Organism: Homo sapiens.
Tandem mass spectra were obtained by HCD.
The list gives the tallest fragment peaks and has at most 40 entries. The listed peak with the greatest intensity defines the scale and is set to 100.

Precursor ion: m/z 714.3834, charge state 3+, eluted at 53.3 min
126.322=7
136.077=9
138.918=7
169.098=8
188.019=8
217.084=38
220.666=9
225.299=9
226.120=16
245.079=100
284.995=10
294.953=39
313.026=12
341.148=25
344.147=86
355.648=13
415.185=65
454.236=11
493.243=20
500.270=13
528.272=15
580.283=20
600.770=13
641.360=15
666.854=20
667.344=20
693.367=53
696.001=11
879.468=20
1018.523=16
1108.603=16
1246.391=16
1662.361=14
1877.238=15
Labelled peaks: 493.243 [y4+], 580.283 [y5+ +S], 693.367 [y6+ +L], 879.468 [y8+ +SV], 666.854 [y12++], 245.079 [b2+ +DE], 344.147 [b3+ +V], 415.185 [b4+ +A], 528.272 [b5+ +I], 641.360 [b6+ +L], 217.084 [a2+], 169.098 [int(PA)], 226.120 [int(PQ)], 341.148 [int(PQN[Deamidated])], 454.236 [int(PQN[Deamidated]L)]
ID: DEVAILPAPQN[Deamidated]LSVLSTNMK (60%); else DEVAILPAPQ[Deamidated]NLSVLSTNMK (35%)
Protein match: Interleukin-20 receptor subunit beta (IL20RB, Q6UXL0); Position in protein: 30-49; Taxon: Homo sapiens; Observed mass: 2140.128 Da